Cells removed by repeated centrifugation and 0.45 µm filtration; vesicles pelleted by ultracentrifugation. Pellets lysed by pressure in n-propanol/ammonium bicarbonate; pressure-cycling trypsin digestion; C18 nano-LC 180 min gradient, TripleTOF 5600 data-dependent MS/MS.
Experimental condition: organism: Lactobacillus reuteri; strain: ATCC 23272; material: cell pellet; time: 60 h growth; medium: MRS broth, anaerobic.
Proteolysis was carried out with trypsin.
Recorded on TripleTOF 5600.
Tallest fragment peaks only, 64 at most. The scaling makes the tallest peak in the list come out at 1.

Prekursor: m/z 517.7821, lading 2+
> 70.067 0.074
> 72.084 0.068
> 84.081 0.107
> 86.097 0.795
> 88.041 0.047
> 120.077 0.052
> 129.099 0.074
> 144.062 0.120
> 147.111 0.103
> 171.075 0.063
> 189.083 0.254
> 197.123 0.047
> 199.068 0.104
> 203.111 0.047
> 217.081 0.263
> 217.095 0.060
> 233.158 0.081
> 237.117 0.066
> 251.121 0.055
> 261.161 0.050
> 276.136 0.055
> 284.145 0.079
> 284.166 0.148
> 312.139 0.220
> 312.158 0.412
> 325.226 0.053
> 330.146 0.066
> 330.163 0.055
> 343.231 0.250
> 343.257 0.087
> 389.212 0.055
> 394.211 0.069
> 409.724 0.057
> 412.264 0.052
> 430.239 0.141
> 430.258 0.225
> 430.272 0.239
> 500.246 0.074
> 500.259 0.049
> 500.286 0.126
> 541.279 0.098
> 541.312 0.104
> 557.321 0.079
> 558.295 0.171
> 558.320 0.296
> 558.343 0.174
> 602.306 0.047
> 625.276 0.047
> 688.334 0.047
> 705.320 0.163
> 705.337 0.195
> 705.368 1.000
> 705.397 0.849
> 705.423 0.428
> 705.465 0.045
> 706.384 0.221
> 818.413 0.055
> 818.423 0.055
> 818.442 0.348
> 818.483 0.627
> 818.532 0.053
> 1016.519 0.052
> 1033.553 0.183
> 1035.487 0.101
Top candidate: DTIFQSPVK
P(correct): 99%
Could also be: none in contention
Modified residues: none; From protein: Monooxygenase (Lreu_0566, A5VJ10); Species: Limosilactobacillus reuteri; Precursor neutral mass: 1033.550 Da; Order not fixed by the main ion series: D1-T2, P7-V8
Matched peaks:
> 70.067 0.074 immonium P
> 72.084 0.068 immonium V
> 84.081 0.107 immonium K-NH3
> 86.097 0.795 immonium L/I
> 88.041 0.047 a1
> 120.077 0.052 unknown
> 129.099 0.074 y1-H2O
> 144.062 0.120 unknown
> 147.111 0.103 y1
> 171.075 0.063 unknown
> 189.083 0.254 a2
> 197.123 0.047 internal PV
> 199.068 0.104 b2-H2O
> 203.111 0.047 unknown
> 217.081 0.263 b2
> 217.095 0.060 unknown
> 233.158 0.081 unknown
> 237.117 0.066 unknown
> 251.121 0.055 unknown
> 261.161 0.050 internal IF
> 276.136 0.055 internal FQ
> 284.145 0.079 unknown
> 284.166 0.148 unknown
> 312.139 0.220 unknown
> 312.158 0.412 b3-H2O
> 325.226 0.053 y3-H2O
> 330.146 0.066 unknown
> 330.163 0.055 b3
> 343.231 0.250 y3
> 343.257 0.087 unknown
> 389.212 0.055 internal IFQ
> 394.211 0.069 unknown
> 409.724 0.057 unknown
> 412.264 0.052 y4-H2O
> 430.239 0.141 unknown
> 430.258 0.225 unknown
> 430.272 0.239 y4
> 500.246 0.074 unknown
> 500.259 0.049 unknown
> 500.286 0.126 unknown
> 541.279 0.098 unknown
> 541.312 0.104 y5-NH3
> 557.321 0.079 unknown
> 558.295 0.171 unknown
> 558.320 0.296 y5
> 558.343 0.174 unknown
> 602.306 0.047 unknown
> 625.276 0.047 unknown
> 688.334 0.047 unknown
> 705.320 0.163 unknown
> 705.337 0.195 unknown
> 705.368 1.000 unknown
> 705.397 0.849 y6
> 705.423 0.428 unknown
> 705.465 0.045 unknown
> 706.384 0.221 unknown
> 818.413 0.055 unknown
> 818.423 0.055 unknown
> 818.442 0.348 unknown
> 818.483 0.627 y7
> 818.532 0.053 unknown
> 1016.519 0.052 unknown
> 1033.553 0.183 unknown
> 1035.487 0.101 unknown